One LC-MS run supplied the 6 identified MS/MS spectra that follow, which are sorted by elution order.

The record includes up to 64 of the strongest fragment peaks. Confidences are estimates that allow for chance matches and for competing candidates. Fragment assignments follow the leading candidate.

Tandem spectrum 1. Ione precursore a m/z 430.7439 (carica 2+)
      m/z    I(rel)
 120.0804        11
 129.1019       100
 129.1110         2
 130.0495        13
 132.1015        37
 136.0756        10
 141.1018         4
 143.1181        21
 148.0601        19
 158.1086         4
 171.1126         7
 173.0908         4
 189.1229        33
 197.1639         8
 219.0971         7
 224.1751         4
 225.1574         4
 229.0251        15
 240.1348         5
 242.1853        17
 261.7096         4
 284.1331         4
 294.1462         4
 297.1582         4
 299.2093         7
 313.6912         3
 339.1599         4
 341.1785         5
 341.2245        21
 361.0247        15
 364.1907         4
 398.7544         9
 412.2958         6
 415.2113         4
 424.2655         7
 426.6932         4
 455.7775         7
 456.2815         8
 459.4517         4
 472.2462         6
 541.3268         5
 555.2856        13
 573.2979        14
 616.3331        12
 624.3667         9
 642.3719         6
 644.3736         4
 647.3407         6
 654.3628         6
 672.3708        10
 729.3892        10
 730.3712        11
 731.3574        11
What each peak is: 132.10 = y1 +L | 189.12 = y2 +G | 472.25 = b5 | 573.30 = b6 +T | 672.37 = b7 +V | 729.39 = b8 +G | 171.11 = y2-H2O | 240.13 = b2-NH3 | 297.16 = b3-NH3 | 555.29 = b6-H2O | 654.36 = b7-H2O | 644.37 = a7
Best match: KQGSATVGL
Assignment confidence: 90%
Monoisotopic mass: 859.4763 Da; Cleavages seen: 4 of 8; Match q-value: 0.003; Residues the ladder does not order: K1-A5

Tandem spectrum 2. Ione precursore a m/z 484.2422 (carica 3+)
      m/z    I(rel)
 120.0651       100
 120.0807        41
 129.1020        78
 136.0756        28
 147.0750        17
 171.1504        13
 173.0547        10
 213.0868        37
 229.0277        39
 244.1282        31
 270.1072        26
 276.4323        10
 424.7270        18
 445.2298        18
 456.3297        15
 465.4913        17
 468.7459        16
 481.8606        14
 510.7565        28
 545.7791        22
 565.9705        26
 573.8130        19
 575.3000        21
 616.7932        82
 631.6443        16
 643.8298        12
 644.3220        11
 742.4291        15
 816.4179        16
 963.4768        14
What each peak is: 120.07 = y1 +T | 816.42 = b7 | 963.48 = b8 +F | 510.76 = b9^2+ +G | 616.79 = b11^2+ +PD | 244.13 = int(GVS) | 270.11 = int(GPD) | 120.08 = Imm-F
Best match: KRGVSC[Carbamidomethyl]QFGPDVT
Assignment confidence: 90%
Monoisotopic mass: 1449.7034 Da; Cleavages seen: 5 of 12; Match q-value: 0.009; Residues the ladder does not order: K1-Q7, P10-D11

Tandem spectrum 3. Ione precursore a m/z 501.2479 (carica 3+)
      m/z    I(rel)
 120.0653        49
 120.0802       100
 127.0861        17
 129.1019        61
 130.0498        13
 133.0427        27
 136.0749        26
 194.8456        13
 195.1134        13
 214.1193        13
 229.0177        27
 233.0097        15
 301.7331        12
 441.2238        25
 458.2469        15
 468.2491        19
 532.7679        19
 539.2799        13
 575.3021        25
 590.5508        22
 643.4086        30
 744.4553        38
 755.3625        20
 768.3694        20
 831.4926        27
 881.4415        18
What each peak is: 120.07 = y1 +T | 768.37 = b7 | 881.44 = b8 +L | 441.22 = b8^2+ | 133.04 = Imm-C(cam)
Best match: KHATDTNLVEC[Carbamidomethyl]LT
Assignment confidence: 90%
Monoisotopic mass: 1500.7242 Da; Cleavages seen: 3 of 12; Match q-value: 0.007; Residues the ladder does not order: K1-N7, V9-L12

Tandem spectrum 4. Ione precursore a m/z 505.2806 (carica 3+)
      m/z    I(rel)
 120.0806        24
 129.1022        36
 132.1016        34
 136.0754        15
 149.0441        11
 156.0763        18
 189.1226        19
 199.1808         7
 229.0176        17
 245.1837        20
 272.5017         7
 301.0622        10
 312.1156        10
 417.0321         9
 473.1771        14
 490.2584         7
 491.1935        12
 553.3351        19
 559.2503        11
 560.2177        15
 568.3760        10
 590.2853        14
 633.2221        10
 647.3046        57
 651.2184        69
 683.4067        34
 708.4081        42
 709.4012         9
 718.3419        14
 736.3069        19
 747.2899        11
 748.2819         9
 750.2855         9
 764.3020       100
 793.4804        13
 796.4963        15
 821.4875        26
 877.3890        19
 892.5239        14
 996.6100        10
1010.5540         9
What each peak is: 590.29 = y5 | 647.30 = y6 +G | 718.34 = y7 +A | 568.38 = b5 | 683.41 = b6 +D | 796.50 = b7 +L
Best match: KLNLVDLAGSERQA
Assignment confidence: 90%
Monoisotopic mass: 1512.8260 Da; Cleavages seen: 5 of 13; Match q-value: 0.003; Residues the ladder does not order: K1-V5, S10-A14

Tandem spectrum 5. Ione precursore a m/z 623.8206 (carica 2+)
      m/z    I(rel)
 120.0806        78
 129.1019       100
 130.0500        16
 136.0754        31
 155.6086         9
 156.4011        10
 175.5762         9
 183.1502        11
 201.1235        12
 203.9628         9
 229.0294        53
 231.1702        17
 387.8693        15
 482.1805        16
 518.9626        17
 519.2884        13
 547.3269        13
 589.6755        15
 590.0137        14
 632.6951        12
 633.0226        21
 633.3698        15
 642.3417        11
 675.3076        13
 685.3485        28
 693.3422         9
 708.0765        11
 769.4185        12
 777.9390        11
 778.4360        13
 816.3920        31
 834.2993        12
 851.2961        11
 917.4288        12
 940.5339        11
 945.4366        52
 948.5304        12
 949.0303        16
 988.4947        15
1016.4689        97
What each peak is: 231.17 = y2 +LV | 685.35 = b6 | 816.39 = b7 +M | 945.44 = b8 +E | 1016.47 = b9 +A
Best match: KGIQEEMEALV
Assignment confidence: 90%
Monoisotopic mass: 1245.6275 Da; Cleavages seen: 4 of 10; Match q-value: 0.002; Residues the ladder does not order: K1-E6, L10-V11

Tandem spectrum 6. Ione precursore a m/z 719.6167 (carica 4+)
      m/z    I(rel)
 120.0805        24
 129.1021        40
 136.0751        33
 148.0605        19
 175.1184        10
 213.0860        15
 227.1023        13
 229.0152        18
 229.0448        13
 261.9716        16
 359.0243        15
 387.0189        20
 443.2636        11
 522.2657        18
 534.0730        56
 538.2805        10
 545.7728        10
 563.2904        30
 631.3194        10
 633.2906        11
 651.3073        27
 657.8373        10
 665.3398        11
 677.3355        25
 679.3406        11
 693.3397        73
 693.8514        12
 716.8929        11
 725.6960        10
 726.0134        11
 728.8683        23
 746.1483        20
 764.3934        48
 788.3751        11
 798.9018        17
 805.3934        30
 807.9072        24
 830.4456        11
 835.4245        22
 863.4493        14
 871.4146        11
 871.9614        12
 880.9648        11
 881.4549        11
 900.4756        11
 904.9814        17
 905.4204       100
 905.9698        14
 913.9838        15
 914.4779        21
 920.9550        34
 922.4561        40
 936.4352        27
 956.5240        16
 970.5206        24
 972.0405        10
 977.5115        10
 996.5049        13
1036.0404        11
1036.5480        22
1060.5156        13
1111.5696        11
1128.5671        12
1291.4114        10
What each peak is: 563.29 = y4 | 677.34 = y5 +N | 805.39 = y6 +Q | 936.44 = y7 +M | 1060.52 = y17^2+ | 679.34 = b12^2+ | 538.28 = b14^3+ +RV | 863.45 = b15^2+ +I | 913.98 = b16^2+ +T | 970.52 = b17^2+ +I | 1036.04 = b18^2+ +M | 788.38 = y6-NH3 | 904.98 = b16-H2O^2+ | 136.08 = Imm-Y | 914.48 = b16^2+ iso1 | 1036.55 = b18^2+ iso1
Best match: KRAGELTEDEVERVITIMQNPRQY
Assignment confidence: 90%
Monoisotopic mass: 2874.4658 Da; Cleavages seen: 9 of 23; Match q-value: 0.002; Residues the ladder does not order: K1-T7, E8-E12, R13-V14, P21-Y24

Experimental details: Sample organism: Homo sapiens. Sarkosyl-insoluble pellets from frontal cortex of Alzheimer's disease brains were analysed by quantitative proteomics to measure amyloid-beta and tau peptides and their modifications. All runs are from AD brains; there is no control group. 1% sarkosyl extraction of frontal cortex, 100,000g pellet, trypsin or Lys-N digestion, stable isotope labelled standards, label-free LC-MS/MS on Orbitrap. The peptides result from digestion with Lys-N. These are HCD spectra acquired on Orbitrap Eclipse.